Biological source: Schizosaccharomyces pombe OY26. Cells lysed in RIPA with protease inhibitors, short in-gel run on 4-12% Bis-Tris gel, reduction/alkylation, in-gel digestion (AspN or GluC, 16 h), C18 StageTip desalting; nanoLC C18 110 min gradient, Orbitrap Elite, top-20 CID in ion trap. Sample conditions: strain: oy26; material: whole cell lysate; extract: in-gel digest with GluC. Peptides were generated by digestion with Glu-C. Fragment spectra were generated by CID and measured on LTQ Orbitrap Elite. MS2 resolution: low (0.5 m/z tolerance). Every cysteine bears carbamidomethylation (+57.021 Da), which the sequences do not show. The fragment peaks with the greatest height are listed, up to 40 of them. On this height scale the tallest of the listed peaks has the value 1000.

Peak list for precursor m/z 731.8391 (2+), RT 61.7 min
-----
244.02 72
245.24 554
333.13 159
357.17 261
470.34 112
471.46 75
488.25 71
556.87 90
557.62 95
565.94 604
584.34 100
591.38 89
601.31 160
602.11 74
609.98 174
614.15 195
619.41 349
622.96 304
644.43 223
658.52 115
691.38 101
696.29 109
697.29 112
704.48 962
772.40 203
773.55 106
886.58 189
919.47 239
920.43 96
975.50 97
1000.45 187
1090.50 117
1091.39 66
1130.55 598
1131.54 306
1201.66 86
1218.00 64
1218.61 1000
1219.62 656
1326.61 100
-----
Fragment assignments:
245.24,y2
333.13,b3
488.25,y4
556.87,y9-H2O++
565.94,y9++
609.98,b10++
622.96,y10++
644.43,y5
658.52,y11++ or b11++
691.38,b6
772.40,y6
773.55,y6 13C
919.47,y7
920.43,y7 13C
975.50,b8
1090.50,b9
1091.39,b9 13C
1130.55,y9
1131.54,y9 13C
1201.66,b10-NH3
1218.61,b10
1219.62,b10 13C
Sequences that fit:
1. FANPNFQRDQPE, 0.99
Formula: C64H91N19O21; Calculated monoisotopic mass: 1461.6637 Da; Precursor error: -0.0 ppm; Share of listed intensity explained: 64%; Bond coverage: 8 of 11; Organism: Schizosaccharomyces pombe